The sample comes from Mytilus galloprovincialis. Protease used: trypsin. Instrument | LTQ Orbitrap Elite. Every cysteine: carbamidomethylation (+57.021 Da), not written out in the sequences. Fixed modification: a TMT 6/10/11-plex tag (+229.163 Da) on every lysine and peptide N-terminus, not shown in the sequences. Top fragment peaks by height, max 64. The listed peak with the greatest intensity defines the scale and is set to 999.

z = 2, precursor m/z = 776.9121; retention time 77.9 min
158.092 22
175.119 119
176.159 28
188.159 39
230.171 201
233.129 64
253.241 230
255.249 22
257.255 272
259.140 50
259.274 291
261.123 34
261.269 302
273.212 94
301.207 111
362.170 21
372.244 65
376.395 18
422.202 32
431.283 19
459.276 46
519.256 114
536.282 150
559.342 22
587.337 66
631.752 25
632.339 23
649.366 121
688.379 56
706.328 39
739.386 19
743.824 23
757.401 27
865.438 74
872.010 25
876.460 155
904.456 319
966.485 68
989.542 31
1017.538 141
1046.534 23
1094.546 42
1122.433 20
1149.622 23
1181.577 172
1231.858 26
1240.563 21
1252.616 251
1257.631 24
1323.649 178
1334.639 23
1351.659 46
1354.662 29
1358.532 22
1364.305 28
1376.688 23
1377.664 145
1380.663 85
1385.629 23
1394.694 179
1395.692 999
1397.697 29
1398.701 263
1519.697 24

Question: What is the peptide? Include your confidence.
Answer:
1. AASQTSELPYTR	99%

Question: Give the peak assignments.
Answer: [(175.119, "y1"), (536.282, "y4"), (649.366, "y5"), (865.438, "y7"), (966.485, "y8"), (1094.546, "y9"), (1181.577, "y10"), (1252.616, "y11"), (301.207, "b1"), (372.244, "b2"), (459.276, "b3"), (587.337, "b4"), (688.379, "b5"), (904.456, "b7"), (1017.538, "b8"), (158.092, "y1-NH3"), (259.140, "y2-NH3"), (422.202, "y3-NH3"), (519.256, "y4-NH3"), (632.339, "y5-NH3"), (757.401, "b6-H2O"), (273.212, "a1"), (431.283, "a3"), (559.342, "a4"), (876.460, "a7"), (989.542, "a8"), (362.170, "PYT internal"), (230.171, "tag ion")]